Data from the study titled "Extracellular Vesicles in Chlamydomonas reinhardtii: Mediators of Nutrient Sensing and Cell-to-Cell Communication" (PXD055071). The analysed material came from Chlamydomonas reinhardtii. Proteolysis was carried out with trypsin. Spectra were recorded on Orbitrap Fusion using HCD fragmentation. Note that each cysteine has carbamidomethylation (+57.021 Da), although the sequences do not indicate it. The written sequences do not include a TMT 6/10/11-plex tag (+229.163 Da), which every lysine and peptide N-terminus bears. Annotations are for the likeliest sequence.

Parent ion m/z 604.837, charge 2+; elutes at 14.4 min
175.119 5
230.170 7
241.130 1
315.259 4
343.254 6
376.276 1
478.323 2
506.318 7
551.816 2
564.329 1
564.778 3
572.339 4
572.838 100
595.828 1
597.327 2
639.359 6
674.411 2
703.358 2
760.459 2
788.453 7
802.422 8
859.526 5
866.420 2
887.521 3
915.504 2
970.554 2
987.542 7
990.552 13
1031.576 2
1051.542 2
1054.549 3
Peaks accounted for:
572.838  precursor-64(2+)
802.422  y7-64
230.170  intact tag
788.453  b5
506.318  b2
343.254  b1
639.359  y6-64
859.526  a6
175.119  y1
315.259  a1
887.521  b6
674.411  b4
866.420  y7
760.459  a5
478.323  a2
970.554  b7-64
703.358  y6
595.828  precursor-18(2+)
Best hit: IYPANVM[Oxidation]R
Probability correct: 99%
Cleavages seen: 6 of 7
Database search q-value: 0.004
Neutral mass: 1207.659 Da
Order not shown by the fragments: P3-A4